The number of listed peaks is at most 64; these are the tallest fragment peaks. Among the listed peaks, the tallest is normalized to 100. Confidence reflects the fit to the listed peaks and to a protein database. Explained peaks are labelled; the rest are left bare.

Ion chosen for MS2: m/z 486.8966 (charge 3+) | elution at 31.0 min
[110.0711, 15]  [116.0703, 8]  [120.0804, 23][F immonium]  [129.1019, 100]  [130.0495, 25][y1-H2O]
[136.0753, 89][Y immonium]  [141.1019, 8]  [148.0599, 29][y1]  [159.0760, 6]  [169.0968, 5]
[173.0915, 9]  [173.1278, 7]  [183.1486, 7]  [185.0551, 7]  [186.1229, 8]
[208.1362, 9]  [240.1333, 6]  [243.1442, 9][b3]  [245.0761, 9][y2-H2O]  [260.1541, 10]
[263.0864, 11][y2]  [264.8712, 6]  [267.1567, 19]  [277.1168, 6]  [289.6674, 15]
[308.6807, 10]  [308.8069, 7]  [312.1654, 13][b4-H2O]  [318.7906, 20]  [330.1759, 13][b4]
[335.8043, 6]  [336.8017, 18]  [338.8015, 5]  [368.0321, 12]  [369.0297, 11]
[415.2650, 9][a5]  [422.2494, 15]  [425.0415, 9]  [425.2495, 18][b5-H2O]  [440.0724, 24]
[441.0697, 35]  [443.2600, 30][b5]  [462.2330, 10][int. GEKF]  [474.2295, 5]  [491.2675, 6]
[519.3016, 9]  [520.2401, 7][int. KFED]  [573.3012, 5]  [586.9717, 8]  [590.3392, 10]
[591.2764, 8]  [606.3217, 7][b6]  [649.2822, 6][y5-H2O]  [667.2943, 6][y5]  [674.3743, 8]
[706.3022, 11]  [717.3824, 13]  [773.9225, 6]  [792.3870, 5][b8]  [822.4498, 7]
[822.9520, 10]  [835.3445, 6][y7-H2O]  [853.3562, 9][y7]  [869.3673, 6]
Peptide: GGKSIYGEKFEDE - 0.99
Calculated monoisotopic mass: 1457.6674 Da; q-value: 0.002; Organism: Homo sapiens; Precursor neutral mass: 1457.668 Da; Residues the ladder does not order: G1-K3, G7-E8, K9-E11

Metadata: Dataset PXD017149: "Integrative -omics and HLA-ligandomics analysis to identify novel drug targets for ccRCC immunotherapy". Organism of origin: Homo sapiens. Sample details: material: tumor tissue; clinical group: clear cell renal cell carcinoma; extract: HLA class II peptides (Tü39 and L243 immunoprecipitation). Digestion: none; peptides measured without protease treatment. Acquired on LTQ Orbitrap with HCD.